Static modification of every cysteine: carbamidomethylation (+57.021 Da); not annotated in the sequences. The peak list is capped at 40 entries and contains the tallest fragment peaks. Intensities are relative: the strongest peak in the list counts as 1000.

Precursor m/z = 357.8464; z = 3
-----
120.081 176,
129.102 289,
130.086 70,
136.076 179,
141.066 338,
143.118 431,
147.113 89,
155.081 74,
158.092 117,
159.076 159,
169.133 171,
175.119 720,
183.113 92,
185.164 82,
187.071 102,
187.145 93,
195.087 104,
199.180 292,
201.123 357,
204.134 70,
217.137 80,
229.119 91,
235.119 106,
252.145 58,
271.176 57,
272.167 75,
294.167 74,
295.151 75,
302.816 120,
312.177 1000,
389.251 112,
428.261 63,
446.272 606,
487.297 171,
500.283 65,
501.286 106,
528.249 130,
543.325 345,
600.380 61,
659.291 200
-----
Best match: ADLIMTDHR
Confidence in the match: firm
Modifications: none; Molecular formula: C44H74N14O15S; Monoisotopic mass: 1070.5179 Da; Mass error: -0.5 ppm; Matched intensity: 34%; Bond coverage: 5 of 8; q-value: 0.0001; Taxon: Proteus mirabilis; Order not fixed by the main ion series: A1-D2, T6-D7
Identified fragments:
158.092 → y1-NH3
159.076 → a2
175.119 → y1
187.071 → b2
294.167 → y2-H2O
295.151 → y2-NH3
312.177 → y2
528.249 → y4
659.291 → y5

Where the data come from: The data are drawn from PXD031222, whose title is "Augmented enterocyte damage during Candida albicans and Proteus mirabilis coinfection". The study's record names Candida albicans and Proteus mirabilis HI4320. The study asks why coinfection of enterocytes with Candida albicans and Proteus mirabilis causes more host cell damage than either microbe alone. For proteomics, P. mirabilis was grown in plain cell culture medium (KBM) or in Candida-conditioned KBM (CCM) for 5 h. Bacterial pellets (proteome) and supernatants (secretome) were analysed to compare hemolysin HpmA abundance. Experimental condition: strain: HI4320; medium: KBM cell culture medium; treatment: none (unconditioned medium); time: 5 h. The proteins had been digested by trypsin. MS used: Q Exactive HF.